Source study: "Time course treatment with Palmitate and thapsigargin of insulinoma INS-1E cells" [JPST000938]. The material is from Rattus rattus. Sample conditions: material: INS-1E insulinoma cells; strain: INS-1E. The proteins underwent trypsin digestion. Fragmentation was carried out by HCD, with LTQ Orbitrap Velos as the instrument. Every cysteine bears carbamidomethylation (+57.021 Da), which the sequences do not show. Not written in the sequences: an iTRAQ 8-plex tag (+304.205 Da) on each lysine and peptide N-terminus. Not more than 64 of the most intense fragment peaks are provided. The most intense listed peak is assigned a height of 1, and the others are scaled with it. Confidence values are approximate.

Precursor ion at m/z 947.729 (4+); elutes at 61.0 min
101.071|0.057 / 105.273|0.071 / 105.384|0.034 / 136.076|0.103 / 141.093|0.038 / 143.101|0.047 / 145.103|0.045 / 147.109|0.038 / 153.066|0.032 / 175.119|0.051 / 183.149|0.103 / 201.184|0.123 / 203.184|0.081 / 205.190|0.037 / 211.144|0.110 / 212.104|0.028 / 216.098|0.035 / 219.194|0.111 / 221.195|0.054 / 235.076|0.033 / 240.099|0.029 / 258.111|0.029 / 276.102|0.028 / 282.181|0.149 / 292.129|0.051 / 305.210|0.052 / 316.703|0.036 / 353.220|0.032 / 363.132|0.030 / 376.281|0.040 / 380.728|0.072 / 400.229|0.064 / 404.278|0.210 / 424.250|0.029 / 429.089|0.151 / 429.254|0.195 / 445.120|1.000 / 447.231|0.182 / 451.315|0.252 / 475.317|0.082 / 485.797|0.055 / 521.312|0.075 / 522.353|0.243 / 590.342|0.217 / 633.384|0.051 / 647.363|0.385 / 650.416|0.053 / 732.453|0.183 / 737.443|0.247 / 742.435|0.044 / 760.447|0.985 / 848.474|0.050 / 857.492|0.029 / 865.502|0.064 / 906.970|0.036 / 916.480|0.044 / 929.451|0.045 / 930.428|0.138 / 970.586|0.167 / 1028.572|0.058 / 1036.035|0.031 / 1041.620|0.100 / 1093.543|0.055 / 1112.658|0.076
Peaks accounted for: 451.315 (y1), 522.353 (y2), 650.416 (y3), 737.443 (y4), 865.502 (y5), 1028.572 (y6), 906.970 (y13^2), 404.278 (b1), 475.317 (b2), 590.342 (b3), 647.363 (b4), 760.447 (b5), 857.492 (b6), 970.586 (b7), 1041.620 (b8), 1112.658 (b9), 633.384 (y3-NH3), 848.474 (y5-NH3), 424.250 (y5-H2O^2), 742.435 (b5-H2O), 376.281 (a1), 732.453 (a5), 183.149 (LP-CO internal), 211.144 (LP internal), 216.098 (QS internal), 235.076 (SM[Oxidation] internal), 240.099 (QE-H2O internal), 258.111 (QE internal), 276.102 (M[Oxidation]Q internal), 282.181 (PLA internal), 292.129 (QY internal), 353.220 (PLAA internal), 363.132 (SM[Oxidation]Q internal), 101.071 (imm. Q), 136.076 (imm. Y), 305.210 (intact tag)
Best candidate: VADGLPLAASM[Oxidation]QEDEQSGRDLQQYQSQAK 99%
Mods: oxidation on M11
Formula: C145[13C]14H259N45[15N]2O57S
Matched intensity: 60%
Backbone bonds with an ion: 16 of 28
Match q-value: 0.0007
Source protein: Vesicle-trafficking protein SEC22b (Sec22b, Q4KM74)
Neutral mass: 3786.887 Da
Order taken from the database: S10-Q16, S17-Q23